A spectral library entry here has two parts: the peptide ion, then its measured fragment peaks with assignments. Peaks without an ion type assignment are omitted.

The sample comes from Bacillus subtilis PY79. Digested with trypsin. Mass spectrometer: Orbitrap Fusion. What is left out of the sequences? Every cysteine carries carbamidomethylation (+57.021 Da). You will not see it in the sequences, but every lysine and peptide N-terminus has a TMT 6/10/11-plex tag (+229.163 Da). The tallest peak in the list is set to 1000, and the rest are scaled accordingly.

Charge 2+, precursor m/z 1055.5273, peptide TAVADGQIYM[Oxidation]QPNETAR
175.119: 252 <y1>
212.103: 112 <int. PN>
230.170: 657 <cleaved tag>
246.156: 152 <y2>
303.223: 222 <a1>
331.218: 579 <b1>
341.146: 137 <int. PNE>
347.204: 203 <y3>
374.260: 278 <a2>
402.255: 1000 <b2>
473.329: 338 <a3>
501.324: 676 <b3>
572.362: 292 <b4>
670.317: 181 <y6-NH3>
687.338: 231 <y6>
687.389: 765 <b5>
744.411: 166 <b6>
798.378: 134 <y7-NH3>
815.403: 112 <y7>
844.473: 187 <a7>
872.468: 712 <b7>
898.439: 145 <y8-CH4SO>
985.552: 417 <b8>
1061.504: 275 <y9-CH4SO>
1148.616: 140 <b9>
1174.586: 116 <y10-CH4SO>
1359.670: 520 <y12-CH4SO>
Reliability: 99%